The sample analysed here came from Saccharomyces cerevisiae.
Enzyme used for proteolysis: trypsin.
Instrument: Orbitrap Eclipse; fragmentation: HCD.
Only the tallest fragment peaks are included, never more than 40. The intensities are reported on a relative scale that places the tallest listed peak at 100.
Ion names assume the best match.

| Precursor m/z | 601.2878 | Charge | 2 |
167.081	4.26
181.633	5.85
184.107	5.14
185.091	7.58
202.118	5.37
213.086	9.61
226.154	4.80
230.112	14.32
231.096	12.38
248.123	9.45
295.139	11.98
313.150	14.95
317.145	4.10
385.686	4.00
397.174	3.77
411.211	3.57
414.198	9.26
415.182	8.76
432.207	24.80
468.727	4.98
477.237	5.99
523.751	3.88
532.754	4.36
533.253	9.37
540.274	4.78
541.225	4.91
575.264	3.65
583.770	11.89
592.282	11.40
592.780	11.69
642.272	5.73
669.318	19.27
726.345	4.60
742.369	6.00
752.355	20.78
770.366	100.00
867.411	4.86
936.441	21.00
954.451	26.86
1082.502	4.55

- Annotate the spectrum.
  y2 at 248.123, y4 at 432.207, y5 at 533.253, b2 at 226.154, b5 at 540.274, b6 at 669.318, b7 at 770.366, b7^2 at 385.686, b8 at 867.411, b9 at 954.451, b10 at 1082.502, y2-18 at 230.112, y2-17 at 231.096, y3-18 at 317.145, y4-18 at 414.198, y4-17 at 415.182, b7-18 at 752.355, b9-18 at 936.441, b9-18^2 at 468.727, b10-18^2 at 532.754, a7 at 742.369, precursor-18^2 at 592.282, PS-18 internal at 167.081, PS internal at 185.091, PSQ-18 internal at 295.139, PSQ internal at 313.150, PENAE internal at 541.225, PENAET internal at 642.272, precursor-18^2 isotope at 592.780

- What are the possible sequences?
  KPENAETPSQT
Match probability: 99%